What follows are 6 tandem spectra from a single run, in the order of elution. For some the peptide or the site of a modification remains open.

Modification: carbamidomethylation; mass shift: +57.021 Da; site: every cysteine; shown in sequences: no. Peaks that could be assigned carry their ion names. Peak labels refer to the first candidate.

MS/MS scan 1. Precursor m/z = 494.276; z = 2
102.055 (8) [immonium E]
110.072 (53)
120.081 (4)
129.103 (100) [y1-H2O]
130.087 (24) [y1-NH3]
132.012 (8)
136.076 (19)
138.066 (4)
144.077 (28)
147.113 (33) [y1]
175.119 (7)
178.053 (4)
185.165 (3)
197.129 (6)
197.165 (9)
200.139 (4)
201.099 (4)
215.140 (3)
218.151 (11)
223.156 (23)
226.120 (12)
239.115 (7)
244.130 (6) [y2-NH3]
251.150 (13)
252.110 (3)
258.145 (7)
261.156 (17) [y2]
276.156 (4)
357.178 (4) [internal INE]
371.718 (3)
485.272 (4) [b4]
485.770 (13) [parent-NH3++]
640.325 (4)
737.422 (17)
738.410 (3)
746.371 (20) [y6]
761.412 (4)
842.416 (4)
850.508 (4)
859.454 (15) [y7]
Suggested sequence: KINELENK
Probability: 90%
Mods: none | Elemental formula: C42H74N12O15

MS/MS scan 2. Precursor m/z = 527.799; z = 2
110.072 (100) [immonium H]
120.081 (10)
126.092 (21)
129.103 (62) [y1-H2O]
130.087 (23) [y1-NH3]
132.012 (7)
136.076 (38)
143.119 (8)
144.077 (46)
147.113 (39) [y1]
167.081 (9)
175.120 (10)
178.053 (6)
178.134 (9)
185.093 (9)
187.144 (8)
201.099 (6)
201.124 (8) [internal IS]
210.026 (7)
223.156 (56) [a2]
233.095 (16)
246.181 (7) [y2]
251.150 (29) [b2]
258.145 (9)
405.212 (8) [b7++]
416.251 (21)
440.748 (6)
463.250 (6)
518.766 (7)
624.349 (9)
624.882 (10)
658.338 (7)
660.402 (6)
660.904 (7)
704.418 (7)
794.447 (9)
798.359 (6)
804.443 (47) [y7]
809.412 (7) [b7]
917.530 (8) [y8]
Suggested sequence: HISDKDLVK
Probability: 60%

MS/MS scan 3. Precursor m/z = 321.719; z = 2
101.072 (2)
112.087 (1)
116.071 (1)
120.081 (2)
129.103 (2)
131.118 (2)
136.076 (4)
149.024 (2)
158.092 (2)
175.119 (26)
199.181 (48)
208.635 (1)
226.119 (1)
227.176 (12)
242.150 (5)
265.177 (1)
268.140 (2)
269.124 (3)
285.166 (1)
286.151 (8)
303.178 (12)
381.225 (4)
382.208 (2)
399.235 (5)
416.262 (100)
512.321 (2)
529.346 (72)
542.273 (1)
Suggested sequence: no reliable match

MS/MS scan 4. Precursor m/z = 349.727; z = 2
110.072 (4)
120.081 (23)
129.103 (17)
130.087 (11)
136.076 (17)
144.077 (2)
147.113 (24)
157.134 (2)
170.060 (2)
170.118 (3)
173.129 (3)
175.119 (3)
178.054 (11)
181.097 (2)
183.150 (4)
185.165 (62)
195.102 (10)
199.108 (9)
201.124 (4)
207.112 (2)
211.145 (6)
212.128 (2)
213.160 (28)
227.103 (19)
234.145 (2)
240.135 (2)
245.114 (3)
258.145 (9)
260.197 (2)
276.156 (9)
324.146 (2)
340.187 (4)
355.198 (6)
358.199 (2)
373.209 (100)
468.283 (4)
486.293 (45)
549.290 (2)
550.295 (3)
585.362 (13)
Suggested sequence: no confident match

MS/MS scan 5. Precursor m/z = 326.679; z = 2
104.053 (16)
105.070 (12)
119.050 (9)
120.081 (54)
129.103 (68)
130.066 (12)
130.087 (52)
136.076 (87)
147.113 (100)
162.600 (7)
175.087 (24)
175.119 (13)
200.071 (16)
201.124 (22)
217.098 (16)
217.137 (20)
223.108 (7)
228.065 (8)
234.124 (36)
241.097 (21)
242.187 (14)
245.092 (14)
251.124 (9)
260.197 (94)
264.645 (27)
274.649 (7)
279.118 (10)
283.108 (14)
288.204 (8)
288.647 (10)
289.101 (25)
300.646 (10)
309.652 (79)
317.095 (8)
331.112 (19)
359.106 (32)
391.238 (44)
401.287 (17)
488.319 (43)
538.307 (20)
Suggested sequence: unidentified

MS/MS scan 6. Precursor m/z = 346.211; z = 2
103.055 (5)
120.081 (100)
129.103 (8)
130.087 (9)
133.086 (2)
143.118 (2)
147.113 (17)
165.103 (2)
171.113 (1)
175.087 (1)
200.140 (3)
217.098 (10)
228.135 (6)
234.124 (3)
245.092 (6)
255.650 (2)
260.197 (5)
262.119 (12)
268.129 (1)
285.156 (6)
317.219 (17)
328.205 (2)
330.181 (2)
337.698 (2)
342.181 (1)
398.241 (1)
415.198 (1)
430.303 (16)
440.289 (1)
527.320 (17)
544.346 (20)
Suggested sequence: unidentified

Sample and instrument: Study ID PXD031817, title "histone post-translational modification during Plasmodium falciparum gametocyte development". The sample was sourced from Plasmodium falciparum 3D7. The study characterizes histone post-translational modifications in Plasmodium falciparum gametocytes across development. Histones were extracted from early (day 4, stage II), middle (day 8, stage III-IV) and late (day 12, stage V) gametocytes and analysed by mass spectrometry. Recorded for this sample: strain: 3D7; material: gametocytes; extract: acid-extracted histones, in-gel digest. For digestion, trypsin was used. Mass spectrometer: Q Exactive Plus.